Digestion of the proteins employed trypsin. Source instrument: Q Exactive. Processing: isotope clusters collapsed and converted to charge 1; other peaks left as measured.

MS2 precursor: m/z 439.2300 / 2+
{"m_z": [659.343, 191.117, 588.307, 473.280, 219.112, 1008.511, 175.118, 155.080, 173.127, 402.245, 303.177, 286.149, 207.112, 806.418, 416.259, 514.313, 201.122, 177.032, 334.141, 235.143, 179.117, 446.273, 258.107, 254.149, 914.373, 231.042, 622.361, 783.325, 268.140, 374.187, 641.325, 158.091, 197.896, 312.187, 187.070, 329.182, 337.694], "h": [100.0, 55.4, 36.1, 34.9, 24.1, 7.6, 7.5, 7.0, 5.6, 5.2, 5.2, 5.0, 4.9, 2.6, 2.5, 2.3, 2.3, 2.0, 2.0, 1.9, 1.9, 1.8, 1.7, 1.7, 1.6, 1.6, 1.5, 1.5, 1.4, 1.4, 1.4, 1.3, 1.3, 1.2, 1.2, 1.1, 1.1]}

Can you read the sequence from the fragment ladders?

The precursor has m/z 439.2300 and charge 2+, which gives a neutral mass of 876.445 Da.

y ions, from the C-terminus, starting at water plus a proton (19.018):
y1 175.118: +156.100 = R
y2 303.177: +128.059 = Q
y3 402.245: +99.068 = V
y4 473.280: +71.035 = A
y5 588.307: +115.027 = D
y6 659.343: +71.036 = A
y7 806.418: +147.075 = F
Delta (MH+ - last y): 71.03 = A

Calculated mass 876.445 Da; matched peptide AFADAVQR.

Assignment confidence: 99%
Fragment annotation: 659.343 -> y6, 191.117 -> a2, 588.307 -> y5, 473.280 -> y4, 219.112 -> b2, 175.118 -> y1, 402.245 -> y3, 303.177 -> y2, 286.149 -> y2-NH3, 806.418 -> y7, 334.141 -> int FAD, 258.107 -> int ADA, 158.091 -> y1-NH3, 187.070 -> int AD